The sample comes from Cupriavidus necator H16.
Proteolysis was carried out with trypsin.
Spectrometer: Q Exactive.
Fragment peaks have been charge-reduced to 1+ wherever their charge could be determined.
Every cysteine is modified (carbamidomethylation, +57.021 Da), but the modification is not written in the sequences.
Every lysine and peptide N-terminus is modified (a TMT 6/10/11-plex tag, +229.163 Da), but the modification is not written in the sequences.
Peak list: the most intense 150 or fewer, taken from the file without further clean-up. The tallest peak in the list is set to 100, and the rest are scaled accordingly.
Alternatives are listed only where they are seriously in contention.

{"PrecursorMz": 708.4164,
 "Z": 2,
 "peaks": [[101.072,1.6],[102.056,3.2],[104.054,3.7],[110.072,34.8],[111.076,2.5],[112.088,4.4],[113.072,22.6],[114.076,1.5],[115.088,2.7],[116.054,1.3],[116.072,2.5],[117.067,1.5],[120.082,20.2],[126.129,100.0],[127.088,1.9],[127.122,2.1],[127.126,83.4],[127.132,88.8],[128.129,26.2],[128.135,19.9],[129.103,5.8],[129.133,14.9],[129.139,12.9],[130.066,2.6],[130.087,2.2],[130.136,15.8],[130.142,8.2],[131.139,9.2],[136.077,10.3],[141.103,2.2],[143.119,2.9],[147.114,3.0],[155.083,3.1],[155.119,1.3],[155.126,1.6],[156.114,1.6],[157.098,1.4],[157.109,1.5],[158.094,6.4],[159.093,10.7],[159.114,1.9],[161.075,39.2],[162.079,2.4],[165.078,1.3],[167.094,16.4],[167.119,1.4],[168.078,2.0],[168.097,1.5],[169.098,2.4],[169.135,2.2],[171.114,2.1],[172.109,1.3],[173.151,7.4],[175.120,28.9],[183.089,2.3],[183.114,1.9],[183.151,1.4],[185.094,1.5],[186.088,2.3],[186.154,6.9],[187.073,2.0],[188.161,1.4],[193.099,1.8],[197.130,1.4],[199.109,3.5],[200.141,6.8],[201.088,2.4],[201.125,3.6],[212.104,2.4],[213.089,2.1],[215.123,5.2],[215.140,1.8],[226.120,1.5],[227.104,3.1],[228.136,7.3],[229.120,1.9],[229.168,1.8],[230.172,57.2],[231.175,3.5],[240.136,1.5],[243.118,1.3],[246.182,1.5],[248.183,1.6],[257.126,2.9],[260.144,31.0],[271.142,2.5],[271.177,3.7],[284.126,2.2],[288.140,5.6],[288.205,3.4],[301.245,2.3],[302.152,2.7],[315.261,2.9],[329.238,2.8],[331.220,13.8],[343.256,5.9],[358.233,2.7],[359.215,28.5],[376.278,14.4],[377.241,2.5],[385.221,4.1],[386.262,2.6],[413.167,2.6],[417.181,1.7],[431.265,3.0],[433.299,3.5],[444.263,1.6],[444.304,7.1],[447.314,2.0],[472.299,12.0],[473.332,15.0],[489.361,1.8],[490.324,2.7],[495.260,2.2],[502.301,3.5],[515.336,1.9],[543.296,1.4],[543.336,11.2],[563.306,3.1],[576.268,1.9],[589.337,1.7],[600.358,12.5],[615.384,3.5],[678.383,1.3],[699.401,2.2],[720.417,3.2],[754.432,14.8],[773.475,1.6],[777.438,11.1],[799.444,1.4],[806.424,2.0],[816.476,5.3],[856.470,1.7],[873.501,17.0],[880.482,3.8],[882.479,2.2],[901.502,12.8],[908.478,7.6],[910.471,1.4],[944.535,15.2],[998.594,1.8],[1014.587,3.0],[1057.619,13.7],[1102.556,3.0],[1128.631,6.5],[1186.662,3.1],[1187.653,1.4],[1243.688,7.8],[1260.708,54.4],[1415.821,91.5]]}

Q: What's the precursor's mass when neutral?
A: 1414.818 Da [(m/z − 1.00728) × 2].

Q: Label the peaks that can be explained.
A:
ion	m/z
y1	175.120
y2	288.205
y4	515.336
y7	816.476
y8	873.501
y9	944.535
y10	1057.619
b1	359.215
b2	472.299
b3	543.336
b4	600.358
b6	754.432
b7	901.502
b8	1014.587
b9	1128.631
y1-H2O	157.109
y1-NH3	158.094
y2-NH3	271.177
y3-NH3	385.221
y7-NH3	799.444
y8-NH3	856.470
a1	331.220
a2	444.304
prec	1415.821
internal GPG	212.104
internal AGP	226.120
internal PGF	302.152
Imm-E	102.056
Imm-R-NH3	112.088
Imm-F	120.082
intact tag	230.172
reporter	126.129
reporter	127.122
reporter	127.126
reporter	127.132
reporter	128.129
reporter	128.135
reporter	129.133
reporter	129.139
reporter	130.136
reporter	130.142
reporter	131.139
intact tag iso1	231.175

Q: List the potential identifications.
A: EIAGPGFINLR - 0.99

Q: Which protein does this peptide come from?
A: Arginine--tRNA ligase (argS, Q0KFB0), residues 84 to 94.